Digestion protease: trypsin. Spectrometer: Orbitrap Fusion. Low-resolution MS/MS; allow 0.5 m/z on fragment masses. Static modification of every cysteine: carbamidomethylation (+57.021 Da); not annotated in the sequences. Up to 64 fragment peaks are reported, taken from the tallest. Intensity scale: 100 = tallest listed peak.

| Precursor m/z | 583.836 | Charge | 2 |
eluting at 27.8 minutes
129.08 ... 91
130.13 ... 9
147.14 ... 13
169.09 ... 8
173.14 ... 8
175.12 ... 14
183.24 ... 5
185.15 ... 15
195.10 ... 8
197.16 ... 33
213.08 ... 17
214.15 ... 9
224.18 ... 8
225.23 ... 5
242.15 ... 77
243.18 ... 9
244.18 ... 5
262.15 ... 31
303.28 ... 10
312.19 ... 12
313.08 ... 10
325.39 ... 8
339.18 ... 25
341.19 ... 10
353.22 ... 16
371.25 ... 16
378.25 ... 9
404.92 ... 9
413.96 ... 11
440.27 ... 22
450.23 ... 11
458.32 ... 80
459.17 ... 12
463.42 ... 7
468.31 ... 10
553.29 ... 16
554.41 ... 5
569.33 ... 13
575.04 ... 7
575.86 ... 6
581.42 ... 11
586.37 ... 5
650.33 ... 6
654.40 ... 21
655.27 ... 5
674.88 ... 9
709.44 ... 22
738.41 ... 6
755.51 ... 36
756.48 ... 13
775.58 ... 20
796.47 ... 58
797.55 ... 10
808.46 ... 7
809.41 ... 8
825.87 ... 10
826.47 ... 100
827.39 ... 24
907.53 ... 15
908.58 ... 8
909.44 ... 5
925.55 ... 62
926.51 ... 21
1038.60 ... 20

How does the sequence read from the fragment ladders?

A neutral mass of 1165.657 Da follows from the precursor at m/z 583.836 with charge 2+.

Beginning at water plus a proton (19.018), read the y ions from the C-terminus:
y1 175.12: +156.10 = R
y2 303.28: +128.16 = K/Q
y3 440.27: +136.99 = H
y4 553.29: +113.02 = L/I
y5 654.40: +101.11 = T
y6 755.51: +101.11 = T
y7 826.47: +70.96 = A
y8 925.55: +99.08 = V
y9 1038.60: +113.05 = L/I
Interval from the last y ion to the full peptide (MH+): 128.06 = a gap that could be K/Q, or A + G

Series: b; read from: N-terminus; start: a proton (1.007):
b 129.08: +128.07 = a gap that could be K/Q, or A + G
b 242.15: +113.07 = L/I
b 341.19: +99.04 = V

The steps fix [128.07]LVATTLH(K/Q)R, where a mass stands for residues that they leave open. L = Leu or Ile.

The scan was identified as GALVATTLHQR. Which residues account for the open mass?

128.07 = GA (calculated 128.059)
Total: 1165.657 Da calculated, 1165.657 Da from the precursor.

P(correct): 0.99
Peak identities: y1 at 175.12, y2 at 303.28, y3 at 440.27, y4 at 553.29, y5 at 654.40, y6 at 755.51, y6 2+ at 378.25, y7 at 826.47, y7 2+ at 413.96, y8 at 925.55, y8 2+ at 463.42, y9 at 1038.60, b2 at 129.08, b3 at 242.15, b4 at 341.19, y6-NH3 at 738.41, y7-H2O at 808.46, y7-NH3 at 809.41, y8-H2O at 907.53, b3-H2O at 224.18, b8-H2O at 709.44, a7 at 586.37, parent-H2O 2+ at 575.04, y4 iso1 at 554.41, y5 iso1 at 655.27, y6 iso1 at 756.48, y7 iso1 at 827.39, y8 iso1 at 926.51